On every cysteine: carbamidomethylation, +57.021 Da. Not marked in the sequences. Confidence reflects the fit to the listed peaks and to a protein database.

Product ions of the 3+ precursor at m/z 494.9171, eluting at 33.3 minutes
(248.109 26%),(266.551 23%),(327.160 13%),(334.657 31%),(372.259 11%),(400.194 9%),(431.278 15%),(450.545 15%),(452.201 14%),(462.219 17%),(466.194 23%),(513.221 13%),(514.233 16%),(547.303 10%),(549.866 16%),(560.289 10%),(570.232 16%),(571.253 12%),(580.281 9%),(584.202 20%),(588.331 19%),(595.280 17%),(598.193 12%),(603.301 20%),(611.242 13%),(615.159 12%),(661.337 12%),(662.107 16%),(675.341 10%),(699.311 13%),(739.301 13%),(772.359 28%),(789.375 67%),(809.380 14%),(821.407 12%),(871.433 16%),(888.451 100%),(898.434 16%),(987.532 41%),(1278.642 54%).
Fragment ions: 888.451 y7 | 789.375 y6 | 1278.642 y11 | 987.532 y8 | 772.359 y6-NH3 | 595.280 b6 | 871.433 y7-NH3 | 431.278 y3 | 675.341 y5
First choice: GFGAYVVNEDQKR
Assignment confidence: 99%
Formula: C65H99N19O21
Intensity explained: 42%
Cleavages seen: 6 of 12
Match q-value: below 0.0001
Protein: L-aspartate oxidase (SAMN05444388_11231, A0A1M5TTA7)
Residues: 257-269
Protein's organism: Flavobacterium johnsoniae
Neutral mass: 1481.729 Da
Order not shown by the fragments: G1-F2, G3-Y5, E9-D10, Q11-R13

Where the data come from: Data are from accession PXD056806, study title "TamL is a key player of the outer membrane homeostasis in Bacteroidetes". Sample organism: Flavobacterium johnsoniae. Sample details: medium: CYE medium. Proteins were subjected to digestion with trypsin. The instrument was timsTOF Pro.